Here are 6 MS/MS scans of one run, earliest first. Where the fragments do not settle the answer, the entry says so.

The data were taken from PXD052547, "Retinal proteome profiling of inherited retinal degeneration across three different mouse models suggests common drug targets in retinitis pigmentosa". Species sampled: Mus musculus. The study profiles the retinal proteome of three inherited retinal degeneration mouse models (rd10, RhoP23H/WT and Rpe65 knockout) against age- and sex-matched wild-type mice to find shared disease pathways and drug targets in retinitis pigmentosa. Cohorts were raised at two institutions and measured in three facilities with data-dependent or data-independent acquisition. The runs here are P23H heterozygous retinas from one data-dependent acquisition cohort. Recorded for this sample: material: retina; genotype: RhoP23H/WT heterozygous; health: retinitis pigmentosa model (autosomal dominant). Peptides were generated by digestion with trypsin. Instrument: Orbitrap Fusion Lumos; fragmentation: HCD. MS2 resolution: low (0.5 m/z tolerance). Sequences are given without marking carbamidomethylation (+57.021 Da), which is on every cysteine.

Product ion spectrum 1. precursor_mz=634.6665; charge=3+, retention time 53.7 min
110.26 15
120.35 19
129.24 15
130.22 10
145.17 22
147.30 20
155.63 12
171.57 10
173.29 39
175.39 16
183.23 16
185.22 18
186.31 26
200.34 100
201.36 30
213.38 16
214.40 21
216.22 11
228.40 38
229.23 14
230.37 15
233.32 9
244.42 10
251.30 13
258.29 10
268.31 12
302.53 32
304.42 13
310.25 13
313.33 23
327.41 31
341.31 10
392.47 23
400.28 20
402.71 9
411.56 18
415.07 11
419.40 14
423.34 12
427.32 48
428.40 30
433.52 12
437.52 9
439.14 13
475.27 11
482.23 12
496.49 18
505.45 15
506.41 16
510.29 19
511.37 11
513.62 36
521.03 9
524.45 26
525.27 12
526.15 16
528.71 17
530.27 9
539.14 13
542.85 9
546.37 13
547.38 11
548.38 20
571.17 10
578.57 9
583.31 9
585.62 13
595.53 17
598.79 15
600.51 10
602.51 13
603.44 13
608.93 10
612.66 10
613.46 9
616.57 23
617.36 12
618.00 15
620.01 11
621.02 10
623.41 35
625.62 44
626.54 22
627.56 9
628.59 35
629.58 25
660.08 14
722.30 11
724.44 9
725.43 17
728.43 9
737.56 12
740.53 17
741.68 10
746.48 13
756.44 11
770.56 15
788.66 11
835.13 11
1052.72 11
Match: NLVTGDHIPTPQDLPQR with an M+1 precursor
P(correct): 80%
Other contenders: N[+0.9840]LVTGDHIPTPQDLPQR (5%)
Source protein: Alpha-endosulfine (Ensa, P60840); Protein's organism: Mus musculus
Matched peaks, taking the likeliest candidate: y1 175.39 | y3 400.28 | y4 513.62 | y5 628.59 | y6 756.44 | y7++ 427.32 | y10++ 583.31 | b2 228.40 | b3 327.41 | b6 600.51 | a2 200.34 | b7 or y13++ 737.56 | imm. H 110.26

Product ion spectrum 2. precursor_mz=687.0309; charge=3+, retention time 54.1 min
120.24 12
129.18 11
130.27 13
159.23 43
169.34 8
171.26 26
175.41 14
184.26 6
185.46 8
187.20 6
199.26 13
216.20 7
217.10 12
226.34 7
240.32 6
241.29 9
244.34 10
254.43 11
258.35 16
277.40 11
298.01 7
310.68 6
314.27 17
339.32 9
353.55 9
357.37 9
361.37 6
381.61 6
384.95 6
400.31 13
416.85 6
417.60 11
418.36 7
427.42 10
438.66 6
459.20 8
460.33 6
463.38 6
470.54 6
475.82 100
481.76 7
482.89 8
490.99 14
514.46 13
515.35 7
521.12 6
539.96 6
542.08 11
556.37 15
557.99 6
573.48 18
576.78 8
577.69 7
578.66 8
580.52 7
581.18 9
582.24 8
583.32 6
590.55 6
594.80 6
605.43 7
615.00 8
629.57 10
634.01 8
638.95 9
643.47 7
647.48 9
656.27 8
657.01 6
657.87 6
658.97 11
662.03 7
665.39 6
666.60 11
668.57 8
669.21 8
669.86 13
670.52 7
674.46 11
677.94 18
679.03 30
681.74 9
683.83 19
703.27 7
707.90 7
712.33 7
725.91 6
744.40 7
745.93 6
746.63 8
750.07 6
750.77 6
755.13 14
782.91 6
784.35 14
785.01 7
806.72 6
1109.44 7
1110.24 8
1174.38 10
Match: RPPPEQQFEPPLQPLER with an M+1 precursor
P(correct): 45%
Other contenders: RPPPEQQFEPPLQ[+0.9840]PLER (40%)
The extra dalton could be deamidation or an isotope peak.
Source protein: 2-aminoethanethiol dioxygenase (Ado, Q6PDY2); Protein's organism: Mus musculus
Matched peaks, taking the likeliest candidate: y1 175.41 | y4 514.46 | y9++ 539.96 | b2 254.43 | b6++ 353.55 | b8++ 490.99 | y3-NH3 400.31 | a1 129.18 | a2 226.34 | y3 or b7++ 417.60 | imm. F 120.24

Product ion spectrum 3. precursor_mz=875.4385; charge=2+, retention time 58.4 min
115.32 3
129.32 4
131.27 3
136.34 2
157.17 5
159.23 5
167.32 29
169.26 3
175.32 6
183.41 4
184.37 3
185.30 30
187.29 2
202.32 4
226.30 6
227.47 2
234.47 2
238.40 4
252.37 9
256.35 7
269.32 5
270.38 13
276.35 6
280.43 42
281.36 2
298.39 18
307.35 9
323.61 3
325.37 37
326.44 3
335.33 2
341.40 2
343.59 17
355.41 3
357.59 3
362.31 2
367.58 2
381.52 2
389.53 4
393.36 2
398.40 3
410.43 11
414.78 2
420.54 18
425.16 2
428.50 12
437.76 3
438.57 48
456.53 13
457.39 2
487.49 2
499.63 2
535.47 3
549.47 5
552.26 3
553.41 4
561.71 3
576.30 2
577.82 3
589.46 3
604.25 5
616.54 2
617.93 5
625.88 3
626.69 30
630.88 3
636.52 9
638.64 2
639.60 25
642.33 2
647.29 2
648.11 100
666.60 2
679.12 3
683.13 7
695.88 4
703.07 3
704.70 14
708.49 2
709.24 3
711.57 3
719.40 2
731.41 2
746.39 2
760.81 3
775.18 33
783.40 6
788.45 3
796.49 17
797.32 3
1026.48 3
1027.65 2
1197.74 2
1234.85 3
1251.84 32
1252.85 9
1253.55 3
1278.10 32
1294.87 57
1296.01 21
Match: SAPSIPK[+43.0058]ENFSCLTR
P(correct): 90%
Theoretical neutral mass: 1748.8516 Da; Explained intensity: 43%; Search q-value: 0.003; Source protein: Malate dehydrogenase, cytoplasmic (Mdh1, P14152); Protein's organism: Mus musculus
Matched peaks: y1 175.32 | y2 276.35 | y3 389.53 | y4 549.47 | y5 636.52 | y9 1197.74 | y10 1294.87 | y10++ 648.11 | y11++ 704.70 | y13++ 796.49 | b2 159.23 | b3 256.35 | b4 343.59 | b5 456.53 | b6 553.41 | b3-H2O 238.40 | b4-H2O 325.37 | b5-H2O 438.57 | b6-H2O 535.47 | a2 131.27 | a5 428.50 | b5 isotope 457.39 | y10 isotope 1296.01

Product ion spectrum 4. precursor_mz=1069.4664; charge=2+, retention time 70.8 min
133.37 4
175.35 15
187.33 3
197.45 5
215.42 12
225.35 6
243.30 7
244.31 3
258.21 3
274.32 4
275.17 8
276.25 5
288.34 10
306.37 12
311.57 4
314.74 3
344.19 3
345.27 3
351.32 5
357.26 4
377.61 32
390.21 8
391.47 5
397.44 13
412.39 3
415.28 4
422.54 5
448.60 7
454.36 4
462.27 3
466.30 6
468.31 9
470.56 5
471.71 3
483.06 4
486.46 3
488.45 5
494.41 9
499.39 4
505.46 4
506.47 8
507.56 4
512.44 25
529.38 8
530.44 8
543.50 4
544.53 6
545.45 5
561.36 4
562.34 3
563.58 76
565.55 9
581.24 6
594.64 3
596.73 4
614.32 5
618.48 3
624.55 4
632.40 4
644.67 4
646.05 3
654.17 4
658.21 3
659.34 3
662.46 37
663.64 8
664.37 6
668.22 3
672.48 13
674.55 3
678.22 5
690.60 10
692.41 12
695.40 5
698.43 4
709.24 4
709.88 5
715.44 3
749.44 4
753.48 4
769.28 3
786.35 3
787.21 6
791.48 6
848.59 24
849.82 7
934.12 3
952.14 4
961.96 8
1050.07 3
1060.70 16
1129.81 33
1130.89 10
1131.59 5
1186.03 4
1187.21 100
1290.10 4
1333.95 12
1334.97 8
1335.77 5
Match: ELGDDCN[+0.9840]FGPALGEVGEAMR
P(correct): 55%
Other contenders: ELGDDCNFGPALGEVGEAMR with an M+1 precursor (25%)
The extra dalton could be deamidation or an isotope peak.
Matched peaks, taking the likeliest candidate: y1 175.35 | y2 306.37 | y3 377.61 | y4 506.47 | y5 563.58 | y6 662.46 | y8 848.59 | y11 1129.81 | y11++ 565.55 | y13 1333.95 | b2 243.30 | b5 530.44 | b6 690.60 | y2-H2O 288.34 | y4-H2O 488.45 | b2-H2O 225.35 | b4-H2O 397.44 | b5-H2O 512.44 | b6-H2O 672.48 | a2 215.42 | parent-H2O++ 1060.70 | y6 isotope 663.64 | y11 isotope 1130.89 | y13 isotope 1334.97

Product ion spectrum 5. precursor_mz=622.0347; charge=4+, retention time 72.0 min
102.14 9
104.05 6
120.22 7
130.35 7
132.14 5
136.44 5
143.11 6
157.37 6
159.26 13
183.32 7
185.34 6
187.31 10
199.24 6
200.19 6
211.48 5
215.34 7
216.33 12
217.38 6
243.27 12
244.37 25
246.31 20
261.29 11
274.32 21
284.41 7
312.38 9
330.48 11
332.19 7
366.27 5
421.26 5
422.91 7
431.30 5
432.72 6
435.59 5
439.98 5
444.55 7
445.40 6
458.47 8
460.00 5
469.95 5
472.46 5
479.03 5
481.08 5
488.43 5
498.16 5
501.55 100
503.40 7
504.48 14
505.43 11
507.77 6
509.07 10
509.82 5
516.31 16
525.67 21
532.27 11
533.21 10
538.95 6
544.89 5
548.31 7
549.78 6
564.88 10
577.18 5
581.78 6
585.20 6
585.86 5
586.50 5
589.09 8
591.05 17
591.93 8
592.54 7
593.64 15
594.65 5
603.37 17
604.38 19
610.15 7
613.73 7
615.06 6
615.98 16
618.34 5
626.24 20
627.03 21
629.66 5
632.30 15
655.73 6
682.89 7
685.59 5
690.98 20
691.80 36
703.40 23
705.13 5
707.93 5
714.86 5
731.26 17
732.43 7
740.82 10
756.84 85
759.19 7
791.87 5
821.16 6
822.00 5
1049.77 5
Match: SWEEAQLEMEAMLEDTGLHHK with an M+1 precursor
P(correct): 99%
Theoretical neutral mass: 2483.1097 Da; Explained intensity: 26%; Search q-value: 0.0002; Source protein: Retinal-specific phospholipid-transporting ATPase ABCA4 (Abca4, O35600); Protein's organism: Mus musculus
Matched peaks: y3 421.26 | y10++ 591.05 | y11++ 626.24 | y12++ 690.98 | y13++ 756.84 | b2 274.32 | b4 532.27 | b5 603.37 | b6 731.26 | y4-H2O 516.31 | a6 703.40 | imm. M 104.05 | imm. W 159.26 | b6 isotope 732.43

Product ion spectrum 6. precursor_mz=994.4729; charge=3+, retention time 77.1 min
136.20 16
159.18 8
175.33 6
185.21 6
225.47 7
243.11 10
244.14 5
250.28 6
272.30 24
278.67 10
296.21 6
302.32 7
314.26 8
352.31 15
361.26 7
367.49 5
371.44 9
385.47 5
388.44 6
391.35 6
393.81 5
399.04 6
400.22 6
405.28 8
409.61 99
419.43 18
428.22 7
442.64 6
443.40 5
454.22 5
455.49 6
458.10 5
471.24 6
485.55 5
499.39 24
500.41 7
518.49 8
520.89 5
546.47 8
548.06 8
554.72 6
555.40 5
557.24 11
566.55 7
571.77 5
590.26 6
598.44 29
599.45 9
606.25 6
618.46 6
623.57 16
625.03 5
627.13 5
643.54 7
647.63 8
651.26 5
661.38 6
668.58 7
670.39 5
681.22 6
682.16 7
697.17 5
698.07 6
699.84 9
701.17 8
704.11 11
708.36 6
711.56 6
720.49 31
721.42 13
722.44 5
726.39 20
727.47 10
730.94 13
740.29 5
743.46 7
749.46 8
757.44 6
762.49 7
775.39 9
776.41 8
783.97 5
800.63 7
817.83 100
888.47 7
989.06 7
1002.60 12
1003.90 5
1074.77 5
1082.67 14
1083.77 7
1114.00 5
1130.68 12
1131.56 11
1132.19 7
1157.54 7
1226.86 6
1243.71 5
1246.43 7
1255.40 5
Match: VDHFVQWGVDNYN[+0.9840]YLQNAPPGFFPR
P(correct): 45%
Other contenders: VDHFVQWGVDN[+0.9840]YNYLQNAPPGFFPR (25%); VDHFVQWGVDNYNYLQNAPPGFFPR with an M+1 precursor (25%)
Source protein: MICOS complex subunit Mic26 (Apoo, Q9DCZ4); Protein's organism: Mus musculus
Matched peaks, taking the likeliest candidate: y1 175.33 | y2 272.30 | y3 419.43 | y5 623.57 | y6 720.49 | y7++ 409.61 | y9 1002.60 | y10 1130.68 | y11 1243.71 | y12++ 704.11 | b3 352.31 | b4 499.39 | b5 598.44 | b6 726.39 | b12++ 730.94 | imm. Y 136.20 | imm. W 159.18 | b4 isotope 500.41 | b5 isotope 599.45 | y6 isotope 721.42 | b6 isotope 727.47